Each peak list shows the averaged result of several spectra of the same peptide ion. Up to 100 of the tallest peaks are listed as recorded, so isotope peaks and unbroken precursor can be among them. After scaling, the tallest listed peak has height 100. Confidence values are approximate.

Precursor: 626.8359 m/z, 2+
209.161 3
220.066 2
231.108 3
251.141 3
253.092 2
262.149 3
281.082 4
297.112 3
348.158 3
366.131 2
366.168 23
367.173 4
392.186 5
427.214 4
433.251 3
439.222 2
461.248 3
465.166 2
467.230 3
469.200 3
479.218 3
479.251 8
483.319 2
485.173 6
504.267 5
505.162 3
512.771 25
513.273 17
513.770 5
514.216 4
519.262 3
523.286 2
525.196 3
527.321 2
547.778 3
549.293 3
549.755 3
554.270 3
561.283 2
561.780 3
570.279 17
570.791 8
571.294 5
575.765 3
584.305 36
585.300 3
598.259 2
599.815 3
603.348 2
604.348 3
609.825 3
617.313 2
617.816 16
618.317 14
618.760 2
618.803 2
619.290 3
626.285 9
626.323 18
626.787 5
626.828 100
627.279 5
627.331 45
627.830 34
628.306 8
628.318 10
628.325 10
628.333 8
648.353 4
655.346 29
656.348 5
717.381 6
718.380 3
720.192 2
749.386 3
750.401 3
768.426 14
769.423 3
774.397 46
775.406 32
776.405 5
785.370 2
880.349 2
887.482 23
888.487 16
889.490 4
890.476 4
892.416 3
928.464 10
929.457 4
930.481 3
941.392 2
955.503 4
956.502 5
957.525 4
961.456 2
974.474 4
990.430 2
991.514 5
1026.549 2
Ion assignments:
262.149 y2 +SR
504.267 y4 +IE
603.348 y5 +V
717.381 y6 +N
774.397 y7 +G
887.482 y8 +L
512.771 y9++ +H
570.279 y10++ +D
366.168 b3 +IDH
479.251 b4 +L
749.386 b7 +GNV
991.514 b9 +IE
561.283 y10-H2O++
561.780 y10-NH3++
348.158 b3-H2O
461.248 b4-H2O
974.474 b9-NH3
617.816 precursor-H2O++
626.828 precursor++
253.092 int(DH)
367.173 b3 isotope
513.273 y9++ isotope
513.770 y9++ 2nd isotope
570.791 y10++ isotope
571.294 y10++ 2nd isotope
618.317 precursor-H2O++ isotope
627.331 precursor++ isotope
627.830 precursor++ 2nd isotope
628.325 precursor++ 3rd isotope
718.380 y6 isotope
750.401 b7 isotope
775.406 y7 isotope
776.405 y7 2nd isotope
888.487 y8 isotope
889.490 y8 2nd isotope
First choice: IDHLGNVIESR
How sure: 99%
Formula: C53H89N17O18 | Calculated mass: 1251.6571 Da | Matched intensity: 61% | Order not fixed by the main ion series: I8-E9, S10-R11

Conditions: Sample organism: Zea mays. Tandem mass spectra were obtained by CID.